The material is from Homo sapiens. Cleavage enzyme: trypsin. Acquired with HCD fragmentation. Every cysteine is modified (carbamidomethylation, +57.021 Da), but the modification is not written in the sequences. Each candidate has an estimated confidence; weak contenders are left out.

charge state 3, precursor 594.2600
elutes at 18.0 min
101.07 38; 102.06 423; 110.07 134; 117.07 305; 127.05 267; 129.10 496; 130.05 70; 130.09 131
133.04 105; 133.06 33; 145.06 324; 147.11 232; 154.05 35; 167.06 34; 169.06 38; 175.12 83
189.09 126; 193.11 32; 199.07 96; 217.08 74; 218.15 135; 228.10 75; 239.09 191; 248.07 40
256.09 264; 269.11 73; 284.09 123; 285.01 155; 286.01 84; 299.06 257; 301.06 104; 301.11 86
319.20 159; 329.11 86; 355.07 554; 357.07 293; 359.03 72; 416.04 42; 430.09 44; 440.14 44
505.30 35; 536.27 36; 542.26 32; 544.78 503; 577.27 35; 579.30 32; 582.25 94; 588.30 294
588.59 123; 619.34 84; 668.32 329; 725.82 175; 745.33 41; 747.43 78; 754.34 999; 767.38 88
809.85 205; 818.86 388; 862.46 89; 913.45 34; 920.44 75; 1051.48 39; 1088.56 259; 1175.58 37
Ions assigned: 147.11 is y1, 218.15 is y2, 319.20 is y3, 505.30 is y5, 619.34 is y6, 747.43 is y7, 862.46 is y8, 1088.56 is y10, 544.78 is y10^2+, 1175.58 is y11, 588.30 is y11^2+, 668.32 is y12^2+, 725.82 is y13^2+, 754.34 is y14^2+, 818.86 is y15^2+, 145.06 is b2, 129.10 is y1-H2O, 130.09 is y1-NH3, 536.27 is y10-NH3^2+, 579.30 is y11-H2O^2+, 745.33 is y14-H2O^2+, 809.85 is y15-H2O^2+, 127.05 is b2-H2O, 256.09 is b3-H2O, 117.07 is a2, 588.59 is prec-NH3^3+, 189.09 is internal SE-CO, 199.07 is internal SE-H2O, 217.08 is internal SE, 248.07 is internal CS, 102.06 is E immonium, 133.04 is C(cam) immonium
Likeliest peptide: GSEGDCSPEDKNSVTAK
Posterior probability: 99%
PTMs: only the fixed ones | Calculated monoisotopic mass: 1779.7581 Da | Protein: G patch domain-containing protein 8 (GPATCH8, Q9UKJ3) | Taxon: Homo sapiens | Measured neutral mass: 1779.758 Da | Order not shown by the fragments: G1-S2, P8-E9, S13-V14